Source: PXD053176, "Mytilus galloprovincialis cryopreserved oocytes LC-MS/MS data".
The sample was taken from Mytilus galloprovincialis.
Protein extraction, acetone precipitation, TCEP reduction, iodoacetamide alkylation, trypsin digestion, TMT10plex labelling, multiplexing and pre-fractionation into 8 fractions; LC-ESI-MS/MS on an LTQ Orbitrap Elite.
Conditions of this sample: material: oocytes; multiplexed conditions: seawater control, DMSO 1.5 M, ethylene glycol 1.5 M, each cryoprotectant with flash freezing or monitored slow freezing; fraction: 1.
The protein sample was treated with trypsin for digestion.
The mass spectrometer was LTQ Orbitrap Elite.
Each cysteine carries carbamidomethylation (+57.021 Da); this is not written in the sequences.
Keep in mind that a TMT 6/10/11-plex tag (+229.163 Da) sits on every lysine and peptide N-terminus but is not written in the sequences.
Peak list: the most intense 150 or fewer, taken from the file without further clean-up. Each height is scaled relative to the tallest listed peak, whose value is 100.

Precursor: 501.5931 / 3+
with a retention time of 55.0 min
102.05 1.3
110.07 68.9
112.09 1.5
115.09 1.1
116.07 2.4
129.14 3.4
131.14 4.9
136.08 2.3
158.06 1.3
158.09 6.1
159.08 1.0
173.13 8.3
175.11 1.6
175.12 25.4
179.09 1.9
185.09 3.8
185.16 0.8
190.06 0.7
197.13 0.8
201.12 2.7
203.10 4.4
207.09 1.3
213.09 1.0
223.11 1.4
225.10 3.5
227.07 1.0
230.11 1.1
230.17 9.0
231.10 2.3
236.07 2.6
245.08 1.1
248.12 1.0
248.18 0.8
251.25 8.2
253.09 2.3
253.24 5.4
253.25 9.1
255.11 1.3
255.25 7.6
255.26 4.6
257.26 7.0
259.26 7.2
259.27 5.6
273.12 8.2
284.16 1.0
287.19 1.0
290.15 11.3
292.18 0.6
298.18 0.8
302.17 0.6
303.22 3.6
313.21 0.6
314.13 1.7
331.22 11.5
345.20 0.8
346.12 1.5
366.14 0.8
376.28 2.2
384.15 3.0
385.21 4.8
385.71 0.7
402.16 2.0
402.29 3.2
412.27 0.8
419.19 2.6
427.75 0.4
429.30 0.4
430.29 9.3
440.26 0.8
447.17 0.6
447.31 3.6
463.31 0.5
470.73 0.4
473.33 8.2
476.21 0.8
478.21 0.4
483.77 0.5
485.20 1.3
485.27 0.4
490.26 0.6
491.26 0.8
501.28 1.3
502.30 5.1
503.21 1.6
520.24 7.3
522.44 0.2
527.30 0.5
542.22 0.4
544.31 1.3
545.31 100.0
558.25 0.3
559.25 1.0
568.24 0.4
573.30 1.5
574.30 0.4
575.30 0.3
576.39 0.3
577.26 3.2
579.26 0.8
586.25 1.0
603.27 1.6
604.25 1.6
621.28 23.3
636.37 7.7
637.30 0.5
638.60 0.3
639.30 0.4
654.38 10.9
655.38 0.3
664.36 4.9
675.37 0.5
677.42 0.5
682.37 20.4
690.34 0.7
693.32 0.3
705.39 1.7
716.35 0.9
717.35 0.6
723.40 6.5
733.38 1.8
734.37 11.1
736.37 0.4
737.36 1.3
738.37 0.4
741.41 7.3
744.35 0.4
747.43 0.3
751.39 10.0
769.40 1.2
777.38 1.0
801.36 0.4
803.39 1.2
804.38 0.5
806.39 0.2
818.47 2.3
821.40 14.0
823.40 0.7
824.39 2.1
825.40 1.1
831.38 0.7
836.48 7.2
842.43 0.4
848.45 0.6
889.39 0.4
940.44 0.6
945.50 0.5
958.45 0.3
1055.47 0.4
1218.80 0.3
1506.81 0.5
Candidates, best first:
#1 TVDHSITTEDR [firm, 99%]
Mods: only the fixed ones; Chemical formula: C59[13C]4H104N17[15N]O24; Theoretical neutral mass: 1501.7575 Da; Explained intensity: 73%; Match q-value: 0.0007; Protein: Filamin (MGAL_10B000650, A0A8B6DL76); Location: 1498-1508; Taxon: Mytilus galloprovincialis; Order not fixed by the main ion series: none
Labelled peaks:
b3 545.31
immonium H 110.07
y1 175.12
y5 621.28
b4 682.37
y7 821.40
b1 331.22
y2 290.15
y6 734.37
a4 654.38
b5-H2O 751.39
b2 430.29
cleaved tag 230.17
internal SI-CO 173.13
y2-NH3 273.12
a5 741.41
y4 520.24
y1-NH3 158.09
tag reporter 131.14
b4-H2O 664.36
b5^2 385.21
internal TT 203.10
internal TT-H2O 185.09
a1 303.22
internal HS 225.10
tag reporter 129.14
a2 402.29
internal SI 201.12
y3 419.19
internal TE 231.10
internal DH 253.09
y3-NH3 402.16
y5-H2O 603.27
y4-NH3 503.21
internal TT-CO 175.11
y5-NH3 604.25
internal TED 346.12
immonium R-NH3 112.09
immonium E 102.05
internal HS-H2O 207.09
b5 769.40
y7-H2O 803.39
internal ED 245.08
internal ED-H2O 227.07
internal TE-H2O 213.09
internal SIT-H2O 284.16
y6-H2O 716.35
b2-H2O 412.27
b5^2 iso1 385.71
internal SIT 302.17
y6-NH3 717.35
internal TTED 447.17
y8-H2O 940.44
b3-H2O 527.30
y7-NH3 804.38
y8-H2O^2 470.73
y9-H2O 1055.47
a4 iso1 655.38
y8 958.45